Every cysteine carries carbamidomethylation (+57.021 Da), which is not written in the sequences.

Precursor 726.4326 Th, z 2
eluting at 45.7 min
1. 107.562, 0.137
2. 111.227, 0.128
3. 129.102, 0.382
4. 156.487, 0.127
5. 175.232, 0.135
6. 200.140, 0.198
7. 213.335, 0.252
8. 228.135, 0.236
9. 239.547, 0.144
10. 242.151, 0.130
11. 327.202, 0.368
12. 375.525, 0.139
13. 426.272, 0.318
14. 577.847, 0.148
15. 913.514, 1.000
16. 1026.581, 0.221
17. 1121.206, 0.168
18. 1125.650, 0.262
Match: NLVVIPKSVTPER
Confidence in the match: 0.90
Precursor error: -0.1 ppm
Intensity explained: 58%
Bond coverage: 4 of 12
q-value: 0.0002
Precursor neutral mass: 1450.851 Da
Peak assignments: 200.14 = a2+, 228.14 = b2+, 327.20 = b3+, 426.27 = b4+, 913.51 = y8+, 1026.58 = y9+, 1125.65 = y10+

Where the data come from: Experimental condition: organism: Chlorocebus sabaeus and SARS-CoV-2; strain: Vero E6 cells; virus isolate Italy-INMI1; material: cells; treatment: SARS-CoV-2 infection; dose: multiplicity of infection 0.01; time: 4 days post-infection. The enzyme used for digestion was trypsin. Recorded on Q Exactive HF.